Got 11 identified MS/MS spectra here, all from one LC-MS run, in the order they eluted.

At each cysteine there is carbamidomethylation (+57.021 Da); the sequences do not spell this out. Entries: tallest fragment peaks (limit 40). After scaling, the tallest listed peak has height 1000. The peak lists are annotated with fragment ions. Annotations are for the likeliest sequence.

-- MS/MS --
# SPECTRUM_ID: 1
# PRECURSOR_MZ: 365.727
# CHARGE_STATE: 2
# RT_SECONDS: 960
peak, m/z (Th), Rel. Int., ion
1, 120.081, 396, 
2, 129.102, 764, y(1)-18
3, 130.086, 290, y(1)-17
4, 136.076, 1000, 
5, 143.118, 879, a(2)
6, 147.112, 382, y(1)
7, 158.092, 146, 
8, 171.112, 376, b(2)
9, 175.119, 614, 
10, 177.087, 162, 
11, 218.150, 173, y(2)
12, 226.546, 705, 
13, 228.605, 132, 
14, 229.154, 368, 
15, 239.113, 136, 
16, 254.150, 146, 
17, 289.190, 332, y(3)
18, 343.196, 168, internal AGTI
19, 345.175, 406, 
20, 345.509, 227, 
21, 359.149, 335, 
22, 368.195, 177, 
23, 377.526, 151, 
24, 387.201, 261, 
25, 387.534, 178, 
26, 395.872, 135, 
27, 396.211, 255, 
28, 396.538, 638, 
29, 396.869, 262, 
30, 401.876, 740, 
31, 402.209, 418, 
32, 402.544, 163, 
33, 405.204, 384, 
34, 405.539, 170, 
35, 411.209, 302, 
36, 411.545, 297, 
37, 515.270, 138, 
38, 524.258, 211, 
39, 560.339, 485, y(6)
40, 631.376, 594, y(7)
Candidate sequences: {"VAGTIAAK": "98%"}
Modifications: none
Share of listed intensity explained: 32%
Cleavages seen: 5 of 7
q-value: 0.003

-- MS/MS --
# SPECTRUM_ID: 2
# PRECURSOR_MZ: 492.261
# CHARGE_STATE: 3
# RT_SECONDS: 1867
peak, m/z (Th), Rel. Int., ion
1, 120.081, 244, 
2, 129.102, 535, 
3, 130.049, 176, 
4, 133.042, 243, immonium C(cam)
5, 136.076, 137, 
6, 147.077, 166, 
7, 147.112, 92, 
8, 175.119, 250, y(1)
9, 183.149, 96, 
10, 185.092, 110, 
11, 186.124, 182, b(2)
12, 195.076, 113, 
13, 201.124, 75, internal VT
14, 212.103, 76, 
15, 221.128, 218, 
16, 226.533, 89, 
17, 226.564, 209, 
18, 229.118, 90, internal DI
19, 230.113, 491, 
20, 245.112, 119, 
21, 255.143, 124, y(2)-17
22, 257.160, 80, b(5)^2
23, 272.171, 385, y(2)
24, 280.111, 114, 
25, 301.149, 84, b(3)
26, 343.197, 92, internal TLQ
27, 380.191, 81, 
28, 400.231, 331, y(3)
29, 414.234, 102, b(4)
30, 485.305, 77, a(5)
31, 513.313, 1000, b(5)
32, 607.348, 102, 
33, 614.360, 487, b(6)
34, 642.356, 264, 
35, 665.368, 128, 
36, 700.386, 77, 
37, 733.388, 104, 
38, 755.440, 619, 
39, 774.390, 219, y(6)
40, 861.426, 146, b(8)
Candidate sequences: {"GKDIVTSCTLQPR": "99%"}
Modifications: only the fixed ones
Share of listed intensity explained: 48%
Cleavages seen: 10 of 12
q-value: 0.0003
Taxon: Fervidobacterium changbaicum

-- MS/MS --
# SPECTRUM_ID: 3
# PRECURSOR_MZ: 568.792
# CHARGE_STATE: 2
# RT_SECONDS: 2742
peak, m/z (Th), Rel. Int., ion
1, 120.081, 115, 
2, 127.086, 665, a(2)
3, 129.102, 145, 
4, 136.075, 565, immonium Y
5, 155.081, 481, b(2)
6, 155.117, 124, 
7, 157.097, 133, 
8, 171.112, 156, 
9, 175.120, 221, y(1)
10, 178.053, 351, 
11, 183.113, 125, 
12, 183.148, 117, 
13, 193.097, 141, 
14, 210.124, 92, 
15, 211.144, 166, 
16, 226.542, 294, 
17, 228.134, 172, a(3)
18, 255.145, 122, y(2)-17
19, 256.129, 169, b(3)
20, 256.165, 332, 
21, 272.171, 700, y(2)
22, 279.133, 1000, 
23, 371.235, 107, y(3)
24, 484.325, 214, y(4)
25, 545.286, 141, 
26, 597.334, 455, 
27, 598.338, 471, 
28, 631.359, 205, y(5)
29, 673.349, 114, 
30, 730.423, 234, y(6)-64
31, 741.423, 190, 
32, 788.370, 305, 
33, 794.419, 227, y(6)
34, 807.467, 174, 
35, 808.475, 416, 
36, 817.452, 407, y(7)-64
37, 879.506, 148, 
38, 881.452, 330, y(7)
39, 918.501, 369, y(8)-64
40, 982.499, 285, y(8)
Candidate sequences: {"GPTSYM[+15.9949]LVPR": "99%"}
Modifications: oxidation on M6
Share of listed intensity explained: 49%
Cleavages seen: 8 of 9
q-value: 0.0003
Taxon: Fervidobacterium changbaicum

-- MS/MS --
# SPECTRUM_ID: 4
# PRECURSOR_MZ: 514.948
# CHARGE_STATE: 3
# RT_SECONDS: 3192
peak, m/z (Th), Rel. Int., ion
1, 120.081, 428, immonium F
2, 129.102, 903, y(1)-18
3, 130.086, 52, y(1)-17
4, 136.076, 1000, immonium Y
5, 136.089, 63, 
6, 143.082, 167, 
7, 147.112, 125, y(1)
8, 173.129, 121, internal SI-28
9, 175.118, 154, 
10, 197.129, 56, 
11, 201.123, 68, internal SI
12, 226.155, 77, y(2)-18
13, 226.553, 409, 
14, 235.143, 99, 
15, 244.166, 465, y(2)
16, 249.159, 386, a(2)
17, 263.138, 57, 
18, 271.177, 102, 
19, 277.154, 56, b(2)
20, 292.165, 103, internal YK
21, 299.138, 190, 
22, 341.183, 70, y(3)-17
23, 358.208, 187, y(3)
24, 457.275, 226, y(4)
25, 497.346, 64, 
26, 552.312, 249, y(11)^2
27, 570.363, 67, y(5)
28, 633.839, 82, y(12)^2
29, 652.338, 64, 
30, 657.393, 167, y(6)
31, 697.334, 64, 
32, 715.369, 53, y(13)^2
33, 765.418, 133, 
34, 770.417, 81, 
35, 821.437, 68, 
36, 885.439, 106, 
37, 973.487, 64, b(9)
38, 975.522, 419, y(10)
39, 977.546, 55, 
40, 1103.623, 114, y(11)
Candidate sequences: {"IYYKGGGFSIVNPK": "99%"}
Modifications: none
Share of listed intensity explained: 74%
Cleavages seen: 10 of 13
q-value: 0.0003
Taxon: Fervidobacterium changbaicum

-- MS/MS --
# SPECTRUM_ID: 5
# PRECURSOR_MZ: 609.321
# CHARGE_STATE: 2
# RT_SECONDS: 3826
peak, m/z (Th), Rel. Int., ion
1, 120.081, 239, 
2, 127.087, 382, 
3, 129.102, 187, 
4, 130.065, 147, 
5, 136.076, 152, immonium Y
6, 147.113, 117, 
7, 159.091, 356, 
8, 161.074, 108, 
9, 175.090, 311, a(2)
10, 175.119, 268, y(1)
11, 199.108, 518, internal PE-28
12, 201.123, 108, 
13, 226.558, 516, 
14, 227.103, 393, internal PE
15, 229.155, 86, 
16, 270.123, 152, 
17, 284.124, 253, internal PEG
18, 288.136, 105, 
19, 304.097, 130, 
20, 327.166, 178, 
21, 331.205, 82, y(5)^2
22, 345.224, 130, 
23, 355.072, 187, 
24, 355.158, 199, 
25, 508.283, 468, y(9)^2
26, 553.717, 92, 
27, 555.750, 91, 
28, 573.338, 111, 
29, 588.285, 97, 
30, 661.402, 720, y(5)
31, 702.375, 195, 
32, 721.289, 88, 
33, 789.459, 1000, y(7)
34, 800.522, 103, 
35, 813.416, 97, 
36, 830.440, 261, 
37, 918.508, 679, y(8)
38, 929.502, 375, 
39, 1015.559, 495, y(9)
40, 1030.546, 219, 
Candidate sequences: {"AMPEGAPYILR": "99%"}
Modifications: none
Share of listed intensity explained: 51%
Cleavages seen: 5 of 10
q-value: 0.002
Taxon: Fervidobacterium changbaicum

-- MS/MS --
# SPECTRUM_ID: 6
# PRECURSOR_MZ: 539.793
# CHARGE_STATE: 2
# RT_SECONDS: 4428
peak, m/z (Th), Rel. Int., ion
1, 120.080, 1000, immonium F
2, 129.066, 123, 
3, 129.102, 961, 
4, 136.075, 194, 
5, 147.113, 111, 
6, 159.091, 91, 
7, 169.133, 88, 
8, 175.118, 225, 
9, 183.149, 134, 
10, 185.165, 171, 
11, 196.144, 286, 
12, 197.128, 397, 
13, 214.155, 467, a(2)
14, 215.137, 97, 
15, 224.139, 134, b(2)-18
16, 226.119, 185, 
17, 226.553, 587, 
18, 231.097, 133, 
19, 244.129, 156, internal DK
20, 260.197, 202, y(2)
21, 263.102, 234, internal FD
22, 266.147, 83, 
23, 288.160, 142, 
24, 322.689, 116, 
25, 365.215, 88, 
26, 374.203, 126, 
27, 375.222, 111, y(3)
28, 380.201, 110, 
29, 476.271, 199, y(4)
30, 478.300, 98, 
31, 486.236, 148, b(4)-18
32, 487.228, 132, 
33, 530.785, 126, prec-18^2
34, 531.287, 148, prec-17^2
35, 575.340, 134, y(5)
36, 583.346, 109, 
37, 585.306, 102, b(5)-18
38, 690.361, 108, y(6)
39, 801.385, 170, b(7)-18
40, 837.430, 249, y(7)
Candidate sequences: {"QIFDVTDKL": "99%"}
Modifications: none
Share of listed intensity explained: 44%
Cleavages seen: 6 of 8
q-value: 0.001
Taxon: Fervidobacterium changbaicum

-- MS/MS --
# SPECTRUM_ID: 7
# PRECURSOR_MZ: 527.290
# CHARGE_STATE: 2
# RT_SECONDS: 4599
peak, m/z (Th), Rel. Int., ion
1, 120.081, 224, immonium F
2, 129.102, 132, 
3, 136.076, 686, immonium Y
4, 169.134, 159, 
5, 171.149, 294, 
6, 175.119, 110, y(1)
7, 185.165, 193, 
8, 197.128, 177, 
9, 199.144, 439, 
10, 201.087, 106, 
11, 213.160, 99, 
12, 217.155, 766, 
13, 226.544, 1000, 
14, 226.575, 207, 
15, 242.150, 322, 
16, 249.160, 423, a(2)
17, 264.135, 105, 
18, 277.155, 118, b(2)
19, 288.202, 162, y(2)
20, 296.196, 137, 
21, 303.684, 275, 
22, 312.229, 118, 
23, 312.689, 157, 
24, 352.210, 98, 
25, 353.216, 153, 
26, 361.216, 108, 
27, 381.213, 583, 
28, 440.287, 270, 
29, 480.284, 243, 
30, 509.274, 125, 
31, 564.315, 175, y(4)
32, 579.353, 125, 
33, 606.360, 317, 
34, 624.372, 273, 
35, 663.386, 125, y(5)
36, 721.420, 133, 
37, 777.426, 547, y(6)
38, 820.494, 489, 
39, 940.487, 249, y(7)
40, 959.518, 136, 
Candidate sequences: {"IYNVFELR": "99%"}
Modifications: none
Share of listed intensity explained: 27%
Cleavages seen: 6 of 7
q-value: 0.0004
Taxon: Fervidobacterium changbaicum

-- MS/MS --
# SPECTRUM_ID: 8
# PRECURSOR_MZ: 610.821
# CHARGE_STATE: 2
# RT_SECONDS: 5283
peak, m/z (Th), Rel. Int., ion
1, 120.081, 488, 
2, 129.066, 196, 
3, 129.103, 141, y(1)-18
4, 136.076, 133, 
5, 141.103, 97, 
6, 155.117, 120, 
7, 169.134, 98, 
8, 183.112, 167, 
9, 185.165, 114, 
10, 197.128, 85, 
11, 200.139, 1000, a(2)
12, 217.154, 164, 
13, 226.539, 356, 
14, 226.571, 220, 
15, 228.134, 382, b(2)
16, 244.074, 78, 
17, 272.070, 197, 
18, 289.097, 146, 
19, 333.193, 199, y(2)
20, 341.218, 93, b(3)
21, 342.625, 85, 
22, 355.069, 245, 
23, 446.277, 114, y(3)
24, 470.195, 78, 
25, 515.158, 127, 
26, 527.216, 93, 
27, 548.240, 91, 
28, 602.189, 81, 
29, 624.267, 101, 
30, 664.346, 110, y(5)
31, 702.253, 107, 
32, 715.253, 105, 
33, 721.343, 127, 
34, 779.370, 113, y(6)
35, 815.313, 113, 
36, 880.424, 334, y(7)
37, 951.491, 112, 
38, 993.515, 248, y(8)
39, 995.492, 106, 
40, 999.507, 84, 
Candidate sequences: {"NLITDSMLWK": "99%"}
Modifications: none
Share of listed intensity explained: 39%
Cleavages seen: 6 of 9
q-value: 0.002
Taxon: Fervidobacterium changbaicum

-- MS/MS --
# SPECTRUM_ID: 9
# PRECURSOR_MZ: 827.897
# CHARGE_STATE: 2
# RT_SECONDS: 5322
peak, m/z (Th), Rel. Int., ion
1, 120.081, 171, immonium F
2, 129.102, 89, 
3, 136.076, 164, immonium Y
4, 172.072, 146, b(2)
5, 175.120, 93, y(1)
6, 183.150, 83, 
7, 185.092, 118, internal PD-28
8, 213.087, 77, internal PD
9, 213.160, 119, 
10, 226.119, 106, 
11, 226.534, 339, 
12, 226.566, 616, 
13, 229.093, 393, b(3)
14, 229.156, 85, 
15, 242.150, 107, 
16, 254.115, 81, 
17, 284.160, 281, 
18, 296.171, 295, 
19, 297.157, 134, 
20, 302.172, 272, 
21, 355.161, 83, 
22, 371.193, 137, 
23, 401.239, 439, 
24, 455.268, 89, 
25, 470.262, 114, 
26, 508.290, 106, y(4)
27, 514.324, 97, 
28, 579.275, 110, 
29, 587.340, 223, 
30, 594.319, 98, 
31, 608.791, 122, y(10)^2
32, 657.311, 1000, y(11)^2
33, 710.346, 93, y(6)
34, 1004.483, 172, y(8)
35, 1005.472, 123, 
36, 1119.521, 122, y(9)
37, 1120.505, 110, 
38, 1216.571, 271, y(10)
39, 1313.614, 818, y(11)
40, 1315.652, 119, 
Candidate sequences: {"GNGIPPDFFSDVYAR": "99%"}
Modifications: none
Share of listed intensity explained: 47%
Cleavages seen: 9 of 14
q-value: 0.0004
Taxon: Fervidobacterium changbaicum

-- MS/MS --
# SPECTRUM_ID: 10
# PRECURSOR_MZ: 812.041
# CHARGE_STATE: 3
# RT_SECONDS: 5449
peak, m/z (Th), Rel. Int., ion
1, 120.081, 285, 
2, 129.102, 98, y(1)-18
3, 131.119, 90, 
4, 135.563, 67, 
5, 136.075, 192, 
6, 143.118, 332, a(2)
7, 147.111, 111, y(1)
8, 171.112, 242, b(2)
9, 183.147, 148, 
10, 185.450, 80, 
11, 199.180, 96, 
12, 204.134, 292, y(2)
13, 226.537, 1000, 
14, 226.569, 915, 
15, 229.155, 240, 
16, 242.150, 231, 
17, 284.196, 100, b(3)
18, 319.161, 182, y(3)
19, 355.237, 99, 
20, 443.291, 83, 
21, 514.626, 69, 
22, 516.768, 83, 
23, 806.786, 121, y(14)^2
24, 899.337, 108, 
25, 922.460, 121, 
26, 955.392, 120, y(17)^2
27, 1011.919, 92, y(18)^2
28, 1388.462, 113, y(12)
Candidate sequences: {"GILQLLLASHDGDCTTCEMN[+0.9840]GK": "90%"}
Modifications: deamidation on N20
Share of listed intensity explained: 32%
Cleavages seen: 9 of 21
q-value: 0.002
Taxon: Fervidobacterium changbaicum

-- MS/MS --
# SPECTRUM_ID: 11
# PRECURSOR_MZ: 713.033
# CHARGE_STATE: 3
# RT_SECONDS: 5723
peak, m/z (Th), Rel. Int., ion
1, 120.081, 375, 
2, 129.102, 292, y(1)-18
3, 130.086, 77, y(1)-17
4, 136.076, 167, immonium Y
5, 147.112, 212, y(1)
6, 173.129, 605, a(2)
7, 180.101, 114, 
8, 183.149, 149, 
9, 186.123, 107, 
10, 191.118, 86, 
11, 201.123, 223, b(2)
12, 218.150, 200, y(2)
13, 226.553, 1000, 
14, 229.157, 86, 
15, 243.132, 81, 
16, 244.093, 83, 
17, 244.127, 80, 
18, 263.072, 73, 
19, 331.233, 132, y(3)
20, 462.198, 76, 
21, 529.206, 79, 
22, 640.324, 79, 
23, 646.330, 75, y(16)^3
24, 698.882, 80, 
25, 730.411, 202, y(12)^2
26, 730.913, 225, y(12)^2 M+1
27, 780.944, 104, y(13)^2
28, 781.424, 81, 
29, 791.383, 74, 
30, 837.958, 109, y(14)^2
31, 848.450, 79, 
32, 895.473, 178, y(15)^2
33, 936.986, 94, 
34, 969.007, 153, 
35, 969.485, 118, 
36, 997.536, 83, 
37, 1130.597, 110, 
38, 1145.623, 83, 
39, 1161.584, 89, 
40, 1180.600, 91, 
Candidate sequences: {"SLM[+15.9949]DNTPEEIRYLLDIAK": "90%"}
Modifications: oxidation on M3
Share of listed intensity explained: 44%
Cleavages seen: 8 of 17
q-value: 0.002
Taxon: Fervidobacterium changbaicum

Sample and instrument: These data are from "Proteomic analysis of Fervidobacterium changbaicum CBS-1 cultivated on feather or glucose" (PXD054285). Sampled organism(s): Fervidobacterium changbaicum. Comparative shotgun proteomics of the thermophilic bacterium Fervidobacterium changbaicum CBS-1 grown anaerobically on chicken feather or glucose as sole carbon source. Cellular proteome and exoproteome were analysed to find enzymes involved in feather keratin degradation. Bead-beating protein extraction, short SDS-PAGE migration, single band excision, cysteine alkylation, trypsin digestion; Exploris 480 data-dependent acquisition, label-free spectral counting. Recorded for this sample: strain: CBS-1; genome: CP026721. The peptides result from digestion with trypsin. MS/MS acquired on Orbitrap Exploris 480.